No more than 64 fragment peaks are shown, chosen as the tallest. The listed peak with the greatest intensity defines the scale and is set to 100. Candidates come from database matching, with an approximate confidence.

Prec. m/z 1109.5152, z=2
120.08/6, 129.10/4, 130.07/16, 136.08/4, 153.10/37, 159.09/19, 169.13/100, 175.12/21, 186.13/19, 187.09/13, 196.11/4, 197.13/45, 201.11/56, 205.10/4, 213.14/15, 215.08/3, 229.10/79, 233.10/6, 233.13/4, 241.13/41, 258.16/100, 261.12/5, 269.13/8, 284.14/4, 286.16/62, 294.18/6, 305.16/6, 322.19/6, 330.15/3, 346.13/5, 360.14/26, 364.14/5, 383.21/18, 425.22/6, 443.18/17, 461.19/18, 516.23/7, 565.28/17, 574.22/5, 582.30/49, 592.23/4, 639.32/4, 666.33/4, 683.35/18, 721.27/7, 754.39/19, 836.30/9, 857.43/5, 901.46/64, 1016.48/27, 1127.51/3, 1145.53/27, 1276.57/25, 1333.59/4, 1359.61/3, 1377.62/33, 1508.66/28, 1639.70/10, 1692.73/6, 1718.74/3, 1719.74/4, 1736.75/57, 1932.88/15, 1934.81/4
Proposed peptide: WVPVPMMTMEDFATPYFR
Certainty: secure, 99%
Runners-up: none found
Modifications: none
Chemical formula: C104H148N22O26S3
Calculated mass: 2217.0097 Da
Mass error: +2.8 ppm
Share of listed intensity explained: 82%
Backbone bonds with an ion: 15 of 17
Observed mass: 2217.016 Da
Assigned peaks: 258.16 -> a2+ | 169.13 -> internal VP-CO | 229.10 -> internal PM | 901.46 -> y7+ | 286.16 -> b2+ | 1736.75 -> y14+ | 201.11 -> internal PM-CO | 582.30 -> y4+ | 197.13 -> internal VP | 1377.62 -> y11+ | 1508.66 -> y12+ | 1016.48 -> y8+ | 1145.53 -> y9+ | 360.14 -> internal PMM | 1276.57 -> y10+ | 175.12 -> y1+ | 754.39 -> y6+ | 159.09 -> immonium W | 683.35 -> y5+ | 461.19 -> internal PMMT | 383.21 -> b3+ | 565.28 -> y4-NH3+ | 1932.88 -> y16+ | 1639.70 -> y13+ | 721.27 -> internal PMMTME | 294.18 -> internal PVP | 233.10 -> internal MT | 425.22 -> internal PVPM | 305.16 -> y2-NH3+ | 120.08 -> immonium F | 322.19 -> y2+ | 346.13 -> internal MMT-H2O | 261.12 -> internal PY | 364.14 -> internal MMT | 592.23 -> internal PMMTM | 233.13 -> internal PY-CO | 1719.74 -> y14-H2O+ isotope | 205.10 -> internal MT-CO | 666.33 -> y5-NH3+ | 136.08 -> immonium Y | 1127.51 -> y9-H2O+ | 1359.61 -> y11-H2O+ | 1718.74 -> y14-H2O+ | 215.08 -> internal MT-H2O

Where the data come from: The digesting enzyme was trypsin. Which instrument and fragmentation? Q Exactive and HCD.